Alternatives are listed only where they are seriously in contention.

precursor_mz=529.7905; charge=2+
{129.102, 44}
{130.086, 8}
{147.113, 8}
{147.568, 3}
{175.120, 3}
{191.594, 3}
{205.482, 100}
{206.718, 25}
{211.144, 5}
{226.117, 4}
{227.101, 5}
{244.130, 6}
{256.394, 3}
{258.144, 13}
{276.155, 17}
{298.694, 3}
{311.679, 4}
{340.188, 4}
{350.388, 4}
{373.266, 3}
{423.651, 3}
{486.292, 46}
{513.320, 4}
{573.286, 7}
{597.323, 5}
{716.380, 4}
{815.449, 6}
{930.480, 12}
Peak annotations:
  147.113 y1 +K
  276.155 y2 +E
  486.292 y4 +PI
  716.380 y6 +TE
  815.449 y7 +V
  930.480 y8 +D
  244.130 b2 +KD
  573.286 b5 +VTE
  129.102 y1-18
  130.086 y1-17
  258.144 y2-18
  597.323 y5-18
  226.117 b2-18
  227.101 b2-17
  211.144 int(PI)
  340.188 int(EPI)
Peptide call: KDVTEPIEK
Confidence: almost certain, 99%
Also possible: none found
PTMs: none
Intensity explained: 55%
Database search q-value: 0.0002
From protein: S-layer protein (PFDSM3638_07005, A0A5C0XQN4)
Location: 89-97
Species: Pyrococcus furiosus
Order not fixed by the main ion series: T4-E5, P6-I7

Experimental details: Material from Pyrococcus furiosus was analysed. The sample: strain: HisOnly; material: His-tag affinity eluate from cell lysate; genotype: plasmid expressing 6xHis-tag only; treatment: pulldown bait: His-tag only (control); time: 12 hours growth; medium: half-strength SME with yeast extract, peptone, pyruvate; setting: 95 °C, anaerobic. The sample was digested using trypsin. Run on Q Exactive HF.